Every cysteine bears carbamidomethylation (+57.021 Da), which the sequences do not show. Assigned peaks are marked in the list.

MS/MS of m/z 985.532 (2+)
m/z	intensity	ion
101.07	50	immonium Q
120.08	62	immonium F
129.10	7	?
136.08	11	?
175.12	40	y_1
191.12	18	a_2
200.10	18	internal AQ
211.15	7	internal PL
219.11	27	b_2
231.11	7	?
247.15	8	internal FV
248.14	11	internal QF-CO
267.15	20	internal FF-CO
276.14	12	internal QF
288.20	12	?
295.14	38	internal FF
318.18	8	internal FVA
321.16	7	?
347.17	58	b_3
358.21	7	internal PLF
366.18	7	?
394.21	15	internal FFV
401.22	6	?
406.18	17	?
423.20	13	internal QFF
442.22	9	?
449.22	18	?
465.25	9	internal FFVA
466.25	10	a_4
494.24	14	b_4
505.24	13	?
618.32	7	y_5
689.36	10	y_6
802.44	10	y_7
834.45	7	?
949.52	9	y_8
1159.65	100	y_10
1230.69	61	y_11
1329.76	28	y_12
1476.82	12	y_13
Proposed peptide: FAQFFVAPLFLANTLDR (confidence 0.99)
Modified residues: none
Formula: C96H140N22O23
Bond coverage: 11 of 16
Source protein: A-pheromone processing metallopeptidase Ste23 (NCU00481, Q7RWU6)
Position in protein: 334-350
Protein's organism: Neurospora crassa
Order not shown by the fragments: F1-A2, P8-L9, N13-D16

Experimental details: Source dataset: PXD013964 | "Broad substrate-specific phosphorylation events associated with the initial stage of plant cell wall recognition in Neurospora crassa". The sample was prepared from Neurospora crassa. Conditions of this sample: strain: FGSC 2489; genotype: wild type; medium: Vogel's salts, pre-grown on 2% sucrose; treatment: cellobiose; dose: 0.5%; time: 2 minute. The digesting enzyme was trypsin. The mass spectrometer used for acquisition was Q Exactive.